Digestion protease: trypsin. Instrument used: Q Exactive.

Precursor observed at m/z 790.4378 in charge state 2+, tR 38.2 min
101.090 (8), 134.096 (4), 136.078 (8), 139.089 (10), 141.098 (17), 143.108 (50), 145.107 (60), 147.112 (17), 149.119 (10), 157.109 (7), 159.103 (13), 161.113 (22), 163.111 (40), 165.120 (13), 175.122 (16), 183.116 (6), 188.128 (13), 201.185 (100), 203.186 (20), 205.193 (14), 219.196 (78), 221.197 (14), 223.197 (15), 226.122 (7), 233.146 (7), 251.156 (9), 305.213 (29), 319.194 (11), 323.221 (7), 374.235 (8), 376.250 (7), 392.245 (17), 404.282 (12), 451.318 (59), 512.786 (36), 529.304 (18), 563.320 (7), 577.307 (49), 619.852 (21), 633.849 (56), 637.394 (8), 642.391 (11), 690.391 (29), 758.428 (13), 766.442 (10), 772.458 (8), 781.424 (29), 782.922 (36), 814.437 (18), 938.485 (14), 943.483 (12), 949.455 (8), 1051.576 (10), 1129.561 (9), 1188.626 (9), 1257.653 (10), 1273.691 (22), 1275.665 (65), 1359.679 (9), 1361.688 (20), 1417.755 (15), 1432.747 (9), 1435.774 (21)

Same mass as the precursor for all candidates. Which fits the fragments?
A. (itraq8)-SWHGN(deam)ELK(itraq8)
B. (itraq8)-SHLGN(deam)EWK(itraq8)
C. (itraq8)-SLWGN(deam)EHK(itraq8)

(itraq8)-SHLGN(deam)EWK(itraq8), labeled B. The b and y ion matches total 4 for A, 12 for B and 4 for C.

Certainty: almost certain, 98%
Annotated peaks:
| m/z | ion |
|---|---|
| 451.32 | y1+ |
| 637.39 | y2+ |
| 766.44 | y3+ |
| 938.49 | y5+ |
| 1051.58 | y6+ |
| 1188.63 | y7+ |
| 392.25 | b1+ |
| 529.30 | b2+ |
| 642.39 | b3+ |
| 814.44 | b5+ |
| 943.48 | b6+ |
| 1129.56 | b7+ |
| 305.21 | whole tag |